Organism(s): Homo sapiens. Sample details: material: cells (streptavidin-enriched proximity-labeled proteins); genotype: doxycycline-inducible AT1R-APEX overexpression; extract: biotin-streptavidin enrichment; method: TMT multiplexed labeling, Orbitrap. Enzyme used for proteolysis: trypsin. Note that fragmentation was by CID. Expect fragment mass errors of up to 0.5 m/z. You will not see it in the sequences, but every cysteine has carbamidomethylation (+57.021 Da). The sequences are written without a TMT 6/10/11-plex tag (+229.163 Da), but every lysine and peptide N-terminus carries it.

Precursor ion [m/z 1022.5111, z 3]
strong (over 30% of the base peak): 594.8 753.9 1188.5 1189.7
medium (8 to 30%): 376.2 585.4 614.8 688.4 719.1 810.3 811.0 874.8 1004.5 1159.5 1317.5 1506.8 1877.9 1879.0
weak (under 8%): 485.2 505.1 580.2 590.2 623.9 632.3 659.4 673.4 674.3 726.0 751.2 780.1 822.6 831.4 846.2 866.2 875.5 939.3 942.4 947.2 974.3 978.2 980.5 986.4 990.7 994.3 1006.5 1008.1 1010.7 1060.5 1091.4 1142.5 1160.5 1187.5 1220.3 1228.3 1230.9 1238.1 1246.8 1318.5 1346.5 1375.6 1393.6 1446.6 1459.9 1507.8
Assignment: AECLEDLVSFIIEEPPQDMDEK, probability 0.99
Molecular formula: C128[13C]8H215N27[15N]2O46S2
Mass error: +2.9 ppm
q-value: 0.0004
Protein's organism: Homo sapiens
Fragment matches: y1 376.2 | y2 505.1 | y4 751.2 | y6 994.3 | y7 1091.4 | y8 1188.5 | y8++ 594.8 | y9 1317.5 | y9++ 659.4 | y10 1446.6 | b3 590.2 | b7 1060.5 | b8 1159.5 | b10 1393.6 | b11 1506.8 | b11++ 753.9 | b12++ 810.3 | b13++ 874.8 | b14 1877.9 | b14++ 939.3 | b10-H2O 1375.6 | b8 M+1 1160.5 | b11 M+1 1507.8 | b14 M+1 1879.0